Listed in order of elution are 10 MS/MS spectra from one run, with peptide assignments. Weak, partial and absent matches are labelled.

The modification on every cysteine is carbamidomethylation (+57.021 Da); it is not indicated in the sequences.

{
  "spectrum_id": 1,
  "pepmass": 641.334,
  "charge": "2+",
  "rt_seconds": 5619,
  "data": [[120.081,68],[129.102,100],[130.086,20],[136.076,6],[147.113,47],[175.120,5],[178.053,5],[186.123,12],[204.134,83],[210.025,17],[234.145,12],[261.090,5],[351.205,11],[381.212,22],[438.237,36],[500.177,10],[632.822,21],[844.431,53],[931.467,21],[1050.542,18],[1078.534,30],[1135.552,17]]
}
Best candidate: RAVLMGTDSFGK [90%]
Elemental formula: C55H92N16O17S; Calculated mass: 1280.6547 Da; Intensity explained: 87%; Bonds covered: 4 of 11; Residues the ladder does not order: R1-D8
Fragment ions: 120.08 (Imm-F), 129.10 (y1-H2O), 130.09 (y1-NH3), 147.11 (y1), 186.12 (y2-H2O), 204.13 (y2), 351.21 (y3), 438.24 (y4), 632.82 (precursor-NH3++), 844.43 (b8), 931.47 (b9), 1050.54 (a10), 1078.53 (b10), 1135.55 (b11)

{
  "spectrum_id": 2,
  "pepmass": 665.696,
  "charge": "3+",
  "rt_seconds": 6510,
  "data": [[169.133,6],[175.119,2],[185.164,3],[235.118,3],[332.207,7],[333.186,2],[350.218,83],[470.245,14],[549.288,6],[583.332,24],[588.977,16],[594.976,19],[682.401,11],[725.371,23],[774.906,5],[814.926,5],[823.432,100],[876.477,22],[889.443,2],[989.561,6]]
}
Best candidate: VLHPVAGNSMLGHVIHSAR [99%]
Elemental formula: C87H143N29O23S; Calculated mass: 1994.0632 Da; Intensity explained: 93%; Bonds covered: 11 of 18; Residues the ladder does not order: V1-L2, A6-M10, G12-H13, S17-A18
Fragment ions: 175.12 (y1), 185.16 (a2), 235.12 (HP internal), 332.21 (b3-H2O), 333.19 (y3), 350.22 (b3), 470.25 (y4), 549.29 (y16+++), 583.33 (y5), 594.98 (y17+++), 682.40 (y6), 725.37 (y14++), 774.91 (y15++), 814.93 (y16-NH3++), 823.43 (y16++), 876.48 (y8), 989.56 (y9)

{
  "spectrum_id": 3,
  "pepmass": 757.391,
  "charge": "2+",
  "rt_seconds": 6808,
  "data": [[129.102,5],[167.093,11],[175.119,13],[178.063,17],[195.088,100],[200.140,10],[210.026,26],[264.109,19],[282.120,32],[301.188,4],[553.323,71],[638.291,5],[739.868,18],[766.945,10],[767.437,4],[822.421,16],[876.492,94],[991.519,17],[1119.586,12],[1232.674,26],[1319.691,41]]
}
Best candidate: GHSLQDPYLNTLR [99%]
Elemental formula: C66H104N20O21; Calculated mass: 1512.7685 Da; Intensity explained: 67%; Bonds covered: 6 of 12; Residues the ladder does not order: G1-H2, P7-L12
Fragment ions: 167.09 (a2), 175.12 (y1), 195.09 (b2), 264.11 (b3-H2O), 282.12 (b3), 638.29 (b6), 876.49 (y7), 991.52 (y8), 1119.59 (y9), 1232.67 (y10), 1319.69 (y11)

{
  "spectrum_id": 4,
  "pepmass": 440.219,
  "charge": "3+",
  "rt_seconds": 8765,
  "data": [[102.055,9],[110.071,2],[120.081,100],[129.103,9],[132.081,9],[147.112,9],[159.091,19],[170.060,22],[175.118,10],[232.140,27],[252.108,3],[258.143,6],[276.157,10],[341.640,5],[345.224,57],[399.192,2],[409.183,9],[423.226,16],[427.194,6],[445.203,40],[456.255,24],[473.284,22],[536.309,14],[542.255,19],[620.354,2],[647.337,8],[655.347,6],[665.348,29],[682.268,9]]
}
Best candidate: WNHFNFQLGR [99%]
Elemental formula: C62H83N19O14; Calculated mass: 1317.6367 Da; Intensity explained: 57%; Bonds covered: 5 of 9; Residues the ladder does not order: W1-N5
Fragment ions: 110.07 (Imm-H), 120.08 (Imm-F), 159.09 (Imm-W), 175.12 (y1), 232.14 (y2), 252.11 (NH internal), 341.64 (b5-NH3++), 345.22 (y3), 409.18 (FNF internal), 456.26 (y4-NH3), 473.28 (y4), 620.35 (y5), 682.27 (b5-NH3)
Likely also present: KNSDPLEIFEK, charge 3, m/z 440.57; its peaks: 147.11 (y1), 276.16 (y2), 423.23 (y3), 445.20 (b4), 536.31 (y4), 542.26 (b5), 665.35 (y5)

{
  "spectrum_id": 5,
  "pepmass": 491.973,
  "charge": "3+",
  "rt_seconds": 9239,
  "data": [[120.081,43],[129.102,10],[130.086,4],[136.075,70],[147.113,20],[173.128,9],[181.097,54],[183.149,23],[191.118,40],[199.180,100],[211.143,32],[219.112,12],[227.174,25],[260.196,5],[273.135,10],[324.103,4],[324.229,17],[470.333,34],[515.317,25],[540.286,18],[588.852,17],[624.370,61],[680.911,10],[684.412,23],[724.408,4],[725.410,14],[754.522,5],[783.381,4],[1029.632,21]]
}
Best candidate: ILAFSSTGKVPLLK [50%]; else LLAFSSTGKVPLLK [50%]
Fragment ions (best match): 120.08 (Imm-F), 129.10 (y1-H2O), 130.09 (y1-NH3), 147.11 (y1), 183.15 (PL-CO internal), 191.12 (AF-CO internal), 199.18 (a2), 211.14 (PL internal), 219.11 (AF internal), 227.17 (b2), 260.20 (y2), 324.23 (PLL internal), 470.33 (y4), 515.32 (y10++), 588.85 (y11++), 624.37 (y12++), 680.91 (y13++), 754.52 (y7), 1029.63 (y10)

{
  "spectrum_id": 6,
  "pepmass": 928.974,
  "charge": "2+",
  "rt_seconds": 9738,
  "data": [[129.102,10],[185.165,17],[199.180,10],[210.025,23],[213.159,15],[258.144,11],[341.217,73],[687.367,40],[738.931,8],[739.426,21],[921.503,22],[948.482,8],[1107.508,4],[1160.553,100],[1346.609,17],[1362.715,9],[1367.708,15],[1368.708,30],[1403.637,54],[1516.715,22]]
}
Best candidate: IVQLGGEPDFNPDNLTK [90%]
Elemental formula: C82H129N21O28; Calculated mass: 1855.9316 Da; Intensity explained: 70%; Bonds covered: 7 of 16; Residues the ladder does not order: I1-V2, G6-E7, P8-D9, F10-N11, P12-K17
Fragment ions: 129.10 (y1-H2O), 185.17 (a2), 213.16 (b2), 341.22 (b3), 687.37 (y6), 948.48 (y8), 1160.55 (y10), 1346.61 (y12), 1403.64 (y13), 1516.72 (y14)

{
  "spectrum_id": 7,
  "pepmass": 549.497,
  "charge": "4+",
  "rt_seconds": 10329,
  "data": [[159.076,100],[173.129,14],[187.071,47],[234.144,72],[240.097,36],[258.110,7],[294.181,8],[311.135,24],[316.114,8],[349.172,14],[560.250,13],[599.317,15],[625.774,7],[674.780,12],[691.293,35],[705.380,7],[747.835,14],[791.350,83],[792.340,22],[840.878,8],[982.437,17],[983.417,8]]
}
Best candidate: DAEQAVSLMMHHMDHIDSK [99%]
Elemental formula: C90H143N27O31S3; Calculated mass: 2193.9605 Da; Intensity explained: 83%; Bonds covered: 12 of 18; Residues the ladder does not order: D1-A2, Q4-A5, H12-D14, H15-I16, S18-K19
Fragment ions: 159.08 (a2), 187.07 (b2), 234.14 (y2), 240.10 (EQ-H2O internal), 258.11 (EQ internal), 316.11 (b3), 349.17 (y3), 560.25 (y9++), 599.32 (y5), 625.77 (y10++), 691.29 (y11++), 747.84 (y12++), 791.35 (y13++), 840.88 (y14++), 982.44 (y8)

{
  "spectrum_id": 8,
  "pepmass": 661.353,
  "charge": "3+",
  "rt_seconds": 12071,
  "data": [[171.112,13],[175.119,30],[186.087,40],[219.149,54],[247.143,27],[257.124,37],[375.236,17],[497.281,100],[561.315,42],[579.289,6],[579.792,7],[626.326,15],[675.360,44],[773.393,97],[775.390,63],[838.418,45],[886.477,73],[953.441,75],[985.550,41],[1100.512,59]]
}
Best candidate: GQALGLPTCVVIFEPQPR [90%]
Elemental formula: C89H144N24O25S; Calculated mass: 1981.0455 Da; Intensity explained: 50%; Bonds covered: 8 of 17; Residues the ladder does not order: G1-Q2, L4-V10, P15-P17
Fragment ions: 171.11 (LG internal), 175.12 (y1), 186.09 (b2), 257.12 (b3), 497.28 (y4), 626.33 (y5), 773.39 (y6), 886.48 (y7), 985.55 (y8)
Likely also present: VFATTPTYFDYNWTVR, charge 3, m/z 660.99; its peaks: 247.14 (b2), 375.24 (y3), 561.32 (y4), 675.36 (y5), 838.42 (y6), 953.44 (y7), 1100.51 (y8)

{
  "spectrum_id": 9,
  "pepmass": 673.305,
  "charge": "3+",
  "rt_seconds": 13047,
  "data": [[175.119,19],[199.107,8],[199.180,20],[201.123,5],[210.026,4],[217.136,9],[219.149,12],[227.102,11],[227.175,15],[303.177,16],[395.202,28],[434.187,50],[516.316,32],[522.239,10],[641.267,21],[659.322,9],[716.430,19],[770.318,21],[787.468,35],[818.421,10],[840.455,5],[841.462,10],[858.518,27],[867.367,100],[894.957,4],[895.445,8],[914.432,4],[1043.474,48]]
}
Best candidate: LLMVFTDAEMPEMDGYR [90%]
Elemental formula: C88H136N20O28S3; Calculated mass: 2016.8995 Da; Intensity explained: 52%; Bonds covered: 6 of 16; Residues the ladder does not order: M3-M10, M13-D14, G15-Y16
Fragment ions: 175.12 (y1), 199.11 (PE-CO internal), 199.18 (a2), 227.10 (PE internal), 227.18 (b2), 395.20 (y3), 434.19 (y7++), 641.27 (y5), 770.32 (y6), 867.37 (y7)

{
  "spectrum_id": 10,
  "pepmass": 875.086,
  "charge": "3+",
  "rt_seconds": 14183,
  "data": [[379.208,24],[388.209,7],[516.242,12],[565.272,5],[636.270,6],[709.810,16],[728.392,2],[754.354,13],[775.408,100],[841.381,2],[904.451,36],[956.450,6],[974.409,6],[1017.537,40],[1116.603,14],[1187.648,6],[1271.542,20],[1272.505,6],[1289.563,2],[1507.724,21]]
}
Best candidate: VDASQEQTDVESFAVLEPLADGFR [90%]
Elemental formula: C114H175N29O42; Calculated mass: 2622.2449 Da; Intensity explained: 75%; Bonds covered: 8 of 23; Residues the ladder does not order: V1-D9, V10-F13, P18-L19, A20-D21, G22-R24
Fragment ions: 379.21 (y3), 388.21 (y7++), 565.27 (y5), 775.41 (y7), 904.45 (y8), 974.41 (b9), 1017.54 (y9), 1116.60 (y10), 1187.65 (y11), 1271.54 (b12-H2O)

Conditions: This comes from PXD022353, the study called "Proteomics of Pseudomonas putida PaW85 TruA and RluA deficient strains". Sample source (organism): Pseudomonas putida KT2440. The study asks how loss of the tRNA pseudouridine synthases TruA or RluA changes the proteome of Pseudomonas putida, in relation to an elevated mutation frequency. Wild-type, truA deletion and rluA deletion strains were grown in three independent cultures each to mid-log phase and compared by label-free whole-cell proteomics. Sample conditions: strain: PaW85 (KT2440 isogenic); material: whole cells; genotype: rluA deletion; medium: M9 glucose + casamino acids; time: mid-log phase. Protease used: trypsin. The instrument was LTQ Orbitrap XL.